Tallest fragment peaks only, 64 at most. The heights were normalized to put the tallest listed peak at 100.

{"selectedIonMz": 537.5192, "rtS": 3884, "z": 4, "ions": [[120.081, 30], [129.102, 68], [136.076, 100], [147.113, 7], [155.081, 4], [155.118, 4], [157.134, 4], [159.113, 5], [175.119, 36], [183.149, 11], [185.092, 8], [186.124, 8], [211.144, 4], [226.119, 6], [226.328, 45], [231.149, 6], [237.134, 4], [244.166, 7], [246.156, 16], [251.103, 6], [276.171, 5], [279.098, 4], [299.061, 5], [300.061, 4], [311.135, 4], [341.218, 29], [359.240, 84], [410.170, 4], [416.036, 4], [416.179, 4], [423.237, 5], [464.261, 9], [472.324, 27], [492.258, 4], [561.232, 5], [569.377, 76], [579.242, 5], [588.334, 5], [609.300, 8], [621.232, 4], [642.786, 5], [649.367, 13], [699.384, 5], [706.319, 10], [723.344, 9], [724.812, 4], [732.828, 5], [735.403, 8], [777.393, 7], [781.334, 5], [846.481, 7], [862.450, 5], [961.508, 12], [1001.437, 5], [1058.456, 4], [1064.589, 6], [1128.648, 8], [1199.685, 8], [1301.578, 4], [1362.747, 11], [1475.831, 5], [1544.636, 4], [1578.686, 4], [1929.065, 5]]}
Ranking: {"KFFDANYDGKDYNPLLAR": "very high"}
Mods: none; Calculated monoisotopic mass: 2146.0484 Da; Error: -0.3 ppm; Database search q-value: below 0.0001; Protein: Microtubule-associated protein RP/EB family member 3 (Mapre3, Q5XIT1); Residues: 113-130; Neutral mass: 2146.048 Da; Order not shown by the fragments: K1-F2, D4-A5, Y7-D8
Assigned peaks:
120.081	imm(F)
136.076	imm(Y)
175.119	y1
183.149	int PL-CO
186.124	int GK
211.144	int PL
246.156	y2
251.103	int YD-CO
276.171	b2
279.098	int YD
359.240	y3
410.170	int FFD
416.179	int DGKD
423.237	b3
472.324	y4
569.377	y5
609.300	b5
642.786	b11-NH3 2+
706.319	b6-NH3
723.344	b6
732.828	b12 2+
781.334	b13-NH3 2+
846.481	y7
961.508	y8
1001.437	b8
1058.456	b9
1301.578	b11
1578.686	b13

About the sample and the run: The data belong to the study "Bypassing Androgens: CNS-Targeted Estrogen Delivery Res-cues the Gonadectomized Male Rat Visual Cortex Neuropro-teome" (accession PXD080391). The biological source of the sample is Rattus norvegicus. Conditions of this sample: strain: Brown Norway; material: visual cortex; treatment: orchiectomy. Protease: trypsin. For these measurements the instrument was Orbitrap Exploris 480.